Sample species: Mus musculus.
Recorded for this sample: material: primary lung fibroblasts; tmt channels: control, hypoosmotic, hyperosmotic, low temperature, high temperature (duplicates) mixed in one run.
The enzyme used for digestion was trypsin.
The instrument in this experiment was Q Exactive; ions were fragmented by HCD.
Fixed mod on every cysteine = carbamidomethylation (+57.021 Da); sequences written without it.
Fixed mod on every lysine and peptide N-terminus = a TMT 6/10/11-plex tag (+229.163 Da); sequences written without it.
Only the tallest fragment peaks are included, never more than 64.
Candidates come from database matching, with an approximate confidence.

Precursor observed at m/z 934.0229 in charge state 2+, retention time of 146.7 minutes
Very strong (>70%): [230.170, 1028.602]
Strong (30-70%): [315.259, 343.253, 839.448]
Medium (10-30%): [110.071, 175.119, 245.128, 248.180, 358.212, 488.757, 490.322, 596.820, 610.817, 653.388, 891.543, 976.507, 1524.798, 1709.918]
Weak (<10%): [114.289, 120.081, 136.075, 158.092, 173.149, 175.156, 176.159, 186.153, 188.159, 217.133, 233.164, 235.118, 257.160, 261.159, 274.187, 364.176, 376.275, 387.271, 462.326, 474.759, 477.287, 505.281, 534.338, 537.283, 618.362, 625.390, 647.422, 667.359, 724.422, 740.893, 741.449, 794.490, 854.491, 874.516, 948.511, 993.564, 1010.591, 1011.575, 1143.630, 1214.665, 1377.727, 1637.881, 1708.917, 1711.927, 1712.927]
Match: LFYADHPFIFLVR
Reliability: 99%
Chemical formula: C91[13C]4H136N19[15N]O19
Precursor error: -4.4 ppm
Explained intensity: 84%
Bond coverage: 12 of 12
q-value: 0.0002
From protein: Serpin H1 (Serpinh1, P19324)
Protein positions: 380-392
Observed mass: 1866.031 Da
Stretches of unproven order: none
Peak annotations: 230.170 (whole tag) | 1028.602 (y8) | 839.448 (b5) | 343.253 (b1) | 315.259 (a1) | 175.119 (y1) | 490.322 (b2) | 891.543 (y7) | 110.071 (imm H) | 488.757 (b6^2) | 610.817 (b8^2) | 245.128 (int. PF) | 976.507 (b6) | 358.212 (int. PFI) | 1524.798 (y12) | 653.388 (b3) | 667.359 (b9^2) | 120.081 (imm F) | 217.133 (int. PF-28) | 1377.727 (y11) | 462.326 (a2) | 505.281 (int. PFIF) | 235.118 (int. HP) | 261.159 (int. FI) | 1214.665 (y10) | 724.422 (b4) | 948.511 (a6) | 625.390 (a3) | 534.338 (y4) | 1011.575 (y8-17) | 136.075 (imm Y) | 1143.630 (y9) | 740.893 (b10^2) | 618.362 (int. PFIFL) | 537.283 (b7^2) | 257.160 (y2-17) | 387.271 (y3) | 158.092 (y1-17) | 233.164 (int. FI-28) | 274.187 (y2) | 874.516 (y7-17) | 794.490 (y6) | 647.422 (y5)